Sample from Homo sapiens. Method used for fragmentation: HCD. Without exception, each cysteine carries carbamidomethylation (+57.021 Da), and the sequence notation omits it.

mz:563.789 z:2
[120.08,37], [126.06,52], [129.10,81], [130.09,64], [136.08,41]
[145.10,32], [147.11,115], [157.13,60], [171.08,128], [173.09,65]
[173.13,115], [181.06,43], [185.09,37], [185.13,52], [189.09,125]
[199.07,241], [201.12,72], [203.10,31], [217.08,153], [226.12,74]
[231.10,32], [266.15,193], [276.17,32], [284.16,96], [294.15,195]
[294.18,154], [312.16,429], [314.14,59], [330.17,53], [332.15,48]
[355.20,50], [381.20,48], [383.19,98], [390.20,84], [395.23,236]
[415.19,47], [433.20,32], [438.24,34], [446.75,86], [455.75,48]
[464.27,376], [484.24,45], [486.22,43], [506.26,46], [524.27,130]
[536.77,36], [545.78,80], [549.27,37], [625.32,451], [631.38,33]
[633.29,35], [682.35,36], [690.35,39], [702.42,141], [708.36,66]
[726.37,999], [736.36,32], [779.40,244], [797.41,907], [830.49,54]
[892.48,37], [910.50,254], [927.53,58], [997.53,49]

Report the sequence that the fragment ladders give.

Precursor neutral mass is 1125.563 Da (m/z 563.789, charge state 2+).

From the C-terminus, the y series, with water plus one proton (19.018) as its origin:
y1 147.11: +128.09 = K
y2 294.18: +147.07 = F
y3 395.23: +101.05 = T
y4 524.27: +129.04 = E
y5 625.32: +101.05 = T
y6 726.37: +101.05 = T
y7 797.41: +71.04 = A
y8 910.50: +113.09 = L/I
y9 997.53: +87.03 = S
Interval from the last y ion to the full peptide (MH+): 129.04 = E

b ions, from the N-terminus, starting at a proton (1.007):
b2 217.08: +216.07 = possibly D + T, or E + S (order not shown)
b3 330.17: +113.09 = L/I

The matched peptide is ESLATTETFK, calculated mass 1125.555 Da. These steps cannot tell L from I.

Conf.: near certain, 99%
Peak labels: imm(F) 120.08 | y1-H2O+ 129.10 | y1-NH3+ 130.09 | internal-AT-CO 145.10 | y1+ 147.11 | internal-LA-CO 157.13 | internal-AT 173.09 | internal-SL-CO 173.13 | internal-TT-H2O 185.09 | internal-LA 185.13 | a2+ 189.09 | b2-H2O+ 199.07 | internal-SL 201.12 | internal-TT 203.10 | b2+ 217.08 | internal-TE 231.10 | y2-H2O+ 276.17 | y2+ 294.18 | b3-H2O+ 312.16 | internal-TTE-H2O 314.14 | b3+ 330.17 | internal-TTE 332.15 | b4-H2O+ 383.19 | y7-H2O++ 390.20 | y3+ 395.23 | internal-TTET 433.20 | y8-H2O++ 446.75 | y8++ 455.75 | b5-H2O+ 484.24 | y4-H2O+ 506.26 | y4+ 524.27 | y5+ 625.32 | y6-H2O+ 708.36 | y6+ 726.37 | y7-H2O+ 779.40 | y7+ 797.41 | y8-H2O+ 892.48 | y8+ 910.50 | y9+ 997.53